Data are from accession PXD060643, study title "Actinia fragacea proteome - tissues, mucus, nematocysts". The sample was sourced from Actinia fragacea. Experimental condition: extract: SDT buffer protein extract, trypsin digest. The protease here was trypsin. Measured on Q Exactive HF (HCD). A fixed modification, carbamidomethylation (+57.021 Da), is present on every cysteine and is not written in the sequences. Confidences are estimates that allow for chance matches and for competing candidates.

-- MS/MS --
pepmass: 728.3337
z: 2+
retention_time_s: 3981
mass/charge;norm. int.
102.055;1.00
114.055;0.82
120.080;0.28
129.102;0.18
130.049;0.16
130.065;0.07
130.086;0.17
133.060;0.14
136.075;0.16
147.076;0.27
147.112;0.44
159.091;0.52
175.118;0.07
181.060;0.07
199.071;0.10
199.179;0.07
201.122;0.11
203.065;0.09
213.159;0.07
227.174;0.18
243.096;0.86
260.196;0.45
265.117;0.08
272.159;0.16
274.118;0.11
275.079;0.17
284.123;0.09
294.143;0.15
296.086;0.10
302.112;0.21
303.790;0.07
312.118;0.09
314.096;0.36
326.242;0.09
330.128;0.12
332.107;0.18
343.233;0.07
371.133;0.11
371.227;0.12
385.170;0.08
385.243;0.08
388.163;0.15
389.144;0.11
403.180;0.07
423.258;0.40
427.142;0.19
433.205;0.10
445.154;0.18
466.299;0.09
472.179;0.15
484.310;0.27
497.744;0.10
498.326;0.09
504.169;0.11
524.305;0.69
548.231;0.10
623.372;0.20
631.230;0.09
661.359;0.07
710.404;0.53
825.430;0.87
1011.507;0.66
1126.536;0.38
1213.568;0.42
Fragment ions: 147.112 (y1+), 260.196 (y2+), 423.258 (y3+), 524.305 (y4+), 623.372 (y5+), 710.404 (y6+), 825.430 (y7+), 1011.507 (y8+), 1126.536 (y9+), 1213.568 (y10+), 114.055 (b1+), 243.096 (b2+), 330.128 (b3+), 445.154 (b4+), 631.230 (b5+), 129.102 (y1-H2O+), 130.086 (y1-NH3+), 497.744 (y8-NH3++), 312.118 (b3-H2O+), 427.142 (b4-H2O+), 201.122 (internal VT), 203.065 (internal SD), 265.117 (internal TY), 274.118 (internal DW-CO), 302.112 (internal DW), 314.096 (internal ESD-H2O), 332.107 (internal ESD), 371.133 (internal SDW-H2O), 389.144 (internal SDW), 403.180 (internal DSVT), 504.169 (internal SDWD), 102.055 (immonium E), 136.075 (immonium Y), 159.091 (immonium W)
Suggested sequence: (+42.01)-AESDWDSVTYLK (confidence 99%)
Mods: acetylation on the N-terminus
Calculated monoisotopic mass: 1454.6565 Da
Intensity explained: 75%
Precursor neutral mass: 1454.653 Da